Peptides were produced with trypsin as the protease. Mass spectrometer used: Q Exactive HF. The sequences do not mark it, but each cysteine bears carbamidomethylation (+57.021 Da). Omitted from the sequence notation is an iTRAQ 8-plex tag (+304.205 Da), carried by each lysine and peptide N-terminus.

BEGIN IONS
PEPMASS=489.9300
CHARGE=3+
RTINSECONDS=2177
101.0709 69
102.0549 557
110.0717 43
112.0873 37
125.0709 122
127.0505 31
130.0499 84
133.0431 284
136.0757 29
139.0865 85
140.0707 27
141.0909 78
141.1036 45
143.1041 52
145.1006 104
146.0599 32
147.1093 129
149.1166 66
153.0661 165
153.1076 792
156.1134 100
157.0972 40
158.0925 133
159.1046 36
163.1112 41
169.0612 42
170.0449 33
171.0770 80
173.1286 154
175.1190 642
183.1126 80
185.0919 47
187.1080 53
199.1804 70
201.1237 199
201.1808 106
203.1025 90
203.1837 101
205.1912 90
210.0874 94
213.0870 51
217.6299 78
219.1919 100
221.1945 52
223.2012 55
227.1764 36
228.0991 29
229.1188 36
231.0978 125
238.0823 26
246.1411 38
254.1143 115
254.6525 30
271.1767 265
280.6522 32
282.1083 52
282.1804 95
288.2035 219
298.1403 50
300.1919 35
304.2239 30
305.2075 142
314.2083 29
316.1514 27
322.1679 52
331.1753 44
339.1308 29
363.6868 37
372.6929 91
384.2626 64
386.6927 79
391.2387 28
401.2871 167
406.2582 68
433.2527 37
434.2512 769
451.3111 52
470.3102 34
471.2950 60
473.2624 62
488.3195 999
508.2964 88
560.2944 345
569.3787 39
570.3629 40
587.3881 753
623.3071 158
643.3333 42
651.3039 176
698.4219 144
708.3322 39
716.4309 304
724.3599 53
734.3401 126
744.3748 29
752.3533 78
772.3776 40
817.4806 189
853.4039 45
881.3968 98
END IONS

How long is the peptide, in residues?
10 residues in total.

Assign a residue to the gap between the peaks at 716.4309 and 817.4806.
The step is 101.0497; threonine (T) has residue mass 101.0477 and matches it.

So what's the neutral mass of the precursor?
1466.768 Da, obtained as 3 × (m/z − 1.00728).

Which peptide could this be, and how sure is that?
EGCTEVSLLR
P(correct): 0.99
Lower-ranked matches: none

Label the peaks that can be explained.
102.0549: immonium E, 112.0873: immonium R-NH3, 133.0431: immonium C(cam), 158.0925: y1-NH3, 173.1286: internal SL-CO, 175.1190: y1, 183.1126: internal SL-H2O, 187.1080: internal VS, 199.1804: internal LL-CO, 201.1237: internal SL, 203.1025: internal TE-CO, 213.0870: internal TE-H2O, 227.1764: internal LL, 229.1188: internal EV, 231.0978: internal TE, 271.1767: y2-NH3, 282.1804: internal VSL-H2O, 288.2035: y2, 298.1403: internal EVS-H2O, 300.1919: internal VSL, 314.2083: internal SLL, 316.1514: internal EVS, 384.2626: y3-NH3, 401.2871: y3, 406.2582: a1, 434.2512: b1, 470.3102: y4-H2O, 471.2950: y4-NH3, 473.2624: b2-H2O, 488.3195: y4, 569.3787: y5-H2O, 570.3629: y5-NH3, 587.3881: y5, 623.3071: a3, 651.3039: b3, 698.4219: y6-H2O, 716.4309: y6, 724.3599: a4, 734.3401: b4-H2O, 752.3533: b4, 817.4806: y7, 853.4039: a5, 881.3968: b5

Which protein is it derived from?
Heterogeneous nuclear ribonucleoprotein U-like protein 2 (HNRNPUL2, A0A452FDC9), residues 307 to 316; number of other genes with the same peptide: 1.

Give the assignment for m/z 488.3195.
The signal at m/z 488.3195 is annotated y4: the last 4 residues (SLLR), charge 1+.

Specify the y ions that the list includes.
y1, y2, y3, y4, y5, y6 and y7.

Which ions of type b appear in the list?
b1, b3, b4 and b5.